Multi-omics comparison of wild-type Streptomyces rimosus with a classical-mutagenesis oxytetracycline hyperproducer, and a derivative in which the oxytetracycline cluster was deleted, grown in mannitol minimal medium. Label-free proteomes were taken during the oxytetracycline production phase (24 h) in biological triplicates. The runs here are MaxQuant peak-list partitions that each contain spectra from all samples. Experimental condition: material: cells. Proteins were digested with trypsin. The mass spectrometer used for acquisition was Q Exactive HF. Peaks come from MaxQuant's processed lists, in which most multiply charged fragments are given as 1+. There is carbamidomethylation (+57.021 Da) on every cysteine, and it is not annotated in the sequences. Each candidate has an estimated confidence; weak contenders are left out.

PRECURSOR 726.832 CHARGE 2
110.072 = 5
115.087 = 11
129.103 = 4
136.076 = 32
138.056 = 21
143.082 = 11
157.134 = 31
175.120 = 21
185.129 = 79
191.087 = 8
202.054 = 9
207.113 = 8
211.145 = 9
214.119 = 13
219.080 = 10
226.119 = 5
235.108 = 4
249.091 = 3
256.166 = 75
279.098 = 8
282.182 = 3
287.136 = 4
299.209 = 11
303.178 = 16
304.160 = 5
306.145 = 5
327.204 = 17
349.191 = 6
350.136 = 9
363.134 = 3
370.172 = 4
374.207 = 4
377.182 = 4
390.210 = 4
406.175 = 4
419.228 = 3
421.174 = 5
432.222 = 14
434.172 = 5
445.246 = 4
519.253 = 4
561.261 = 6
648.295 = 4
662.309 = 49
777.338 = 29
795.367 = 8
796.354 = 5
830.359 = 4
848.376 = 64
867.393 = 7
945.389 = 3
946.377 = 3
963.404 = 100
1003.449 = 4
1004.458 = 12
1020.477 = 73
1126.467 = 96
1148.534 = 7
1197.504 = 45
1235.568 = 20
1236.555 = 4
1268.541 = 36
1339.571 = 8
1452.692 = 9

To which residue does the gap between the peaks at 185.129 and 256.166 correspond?
Observed difference: 71.037. Matching residue: alanine (A). Residue mass: 71.037.

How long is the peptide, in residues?
Peptide length = 13 residues.

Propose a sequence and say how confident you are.
* LAAAYDADTEQER | high

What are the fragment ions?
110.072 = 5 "unassigned"
115.087 = 11 "int. AA-CO"
129.103 = 4 "unassigned"
136.076 = 32 "immonium Y"
138.056 = 21 "unassigned"
143.082 = 11 "int. AA"
157.134 = 31 "a2"
175.120 = 21 "y1"
185.129 = 79 "b2"
191.087 = 8 "unassigned"
202.054 = 9 "unassigned"
207.113 = 8 "int. AY-CO"
211.145 = 9 "unassigned"
214.119 = 13 "int. AAA"
219.080 = 10 "unassigned"
226.119 = 5 "unassigned"
235.108 = 4 "int. AY"
249.091 = 3 "unassigned"
256.166 = 75 "b3"
279.098 = 8 "int. YD"
282.182 = 3 "unassigned"
287.136 = 4 "y2-NH3"
299.209 = 11 "a4"
303.178 = 16 "unassigned"
304.160 = 5 "y2"
306.145 = 5 "int. AAY"
327.204 = 17 "b4"
349.191 = 6 "unassigned"
350.136 = 9 "int. AYD"
363.134 = 3 "unassigned"
370.172 = 4 "unassigned"
374.207 = 4 "unassigned"
377.182 = 4 "int. AAAY"
390.210 = 4 "unassigned"
406.175 = 4 "unassigned"
419.228 = 3 "unassigned"
421.174 = 5 "int. AAYD"
432.222 = 14 "y3"
434.172 = 5 "unassigned"
445.246 = 4 "unassigned"
519.253 = 4 "unassigned"
561.261 = 6 "y4"
648.295 = 4 "unassigned"
662.309 = 49 "y5"
777.338 = 29 "y6"
795.367 = 8 "unassigned"
796.354 = 5 "unassigned"
830.359 = 4 "y7-H2O"
848.376 = 64 "y7"
867.393 = 7 "unassigned"
945.389 = 3 "y8-H2O"
946.377 = 3 "y8-NH3"
963.404 = 100 "y8"
1003.449 = 4 "b10-H2O"
1004.458 = 12 "unassigned"
1020.477 = 73 "unassigned"
1126.467 = 96 "y9"
1148.534 = 7 "unassigned"
1197.504 = 45 "y10"
1235.568 = 20 "unassigned"
1236.555 = 4 "unassigned"
1268.541 = 36 "y11"
1339.571 = 8 "y12"
1452.692 = 9 "unassigned"

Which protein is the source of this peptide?
Acyl-CoA dehydrogenase AidB (aidB2, A0ABY3YVX6), residues 362 to 374.

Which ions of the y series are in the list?
y1, y2, y3, y4, y5, y6, y7, y8, y9, y10, y11 and y12.